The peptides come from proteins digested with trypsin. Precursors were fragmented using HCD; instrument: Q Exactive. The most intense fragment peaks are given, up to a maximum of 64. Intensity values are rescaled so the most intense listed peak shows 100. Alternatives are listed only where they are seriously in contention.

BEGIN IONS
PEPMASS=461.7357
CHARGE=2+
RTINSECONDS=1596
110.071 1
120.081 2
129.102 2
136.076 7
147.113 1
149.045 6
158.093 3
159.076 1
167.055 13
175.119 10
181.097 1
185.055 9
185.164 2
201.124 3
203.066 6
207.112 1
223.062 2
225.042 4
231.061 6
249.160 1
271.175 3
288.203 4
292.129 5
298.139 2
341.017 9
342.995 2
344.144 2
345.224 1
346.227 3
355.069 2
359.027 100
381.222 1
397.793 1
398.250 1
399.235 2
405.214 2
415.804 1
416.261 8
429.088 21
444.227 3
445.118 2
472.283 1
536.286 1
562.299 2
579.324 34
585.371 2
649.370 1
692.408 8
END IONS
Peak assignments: 175.119 y1 +R, 288.203 y2 +I, 416.261 y3 +Q, 579.324 y4 +Y, 692.408 y5 +I, 231.061 b2 +DD, 344.144 b3 +I, 158.093 y1-17, 271.175 y2-17, 398.250 y3-18, 399.235 y3-17, 562.299 y4-17, 203.066 a2, 405.214 int(IYQ), 136.076 immonium Y
Rank 1: DDIYQIR [0.99]
Theoretical neutral mass: 921.4556 Da; Explained intensity: 32%; Cleavages seen: 5 of 6; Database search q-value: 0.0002